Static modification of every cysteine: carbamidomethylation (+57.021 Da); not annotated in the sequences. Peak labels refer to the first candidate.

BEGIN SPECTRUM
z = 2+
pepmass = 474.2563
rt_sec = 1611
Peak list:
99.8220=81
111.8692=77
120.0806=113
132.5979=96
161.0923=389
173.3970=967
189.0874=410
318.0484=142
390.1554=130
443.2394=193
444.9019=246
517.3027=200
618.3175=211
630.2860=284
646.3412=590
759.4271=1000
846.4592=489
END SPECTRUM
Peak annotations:
161.0923 → a(2)
189.0874 → b(2)
517.3027 → y(5)
646.3412 → y(6)
759.4271 → y(7)
846.4592 → y(8)
Proposed peptide: TSLEDLAAK
Confidence: secure
Modifications: none; Intensity explained: 55%; Bond coverage: 4 of 8; Protein: Chromosome partition protein Smc (smc3, A0A0D8FR47); Protein positions: 635-643; Organism: Ferrimicrobium acidiphilum; Order not shown by the fragments: D5-K9

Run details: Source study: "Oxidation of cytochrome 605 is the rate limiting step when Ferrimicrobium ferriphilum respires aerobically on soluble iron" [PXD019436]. Organism: Ferrimicrobium acidiphilum DSM 19497. The sample: run type: fraction series; strain: DSM 19497; material: cells; fraction: basic reverse phase fraction 05. Digestion was done with trypsin. Note that the data were acquired on Orbitrap Fusion with HCD fragmentation.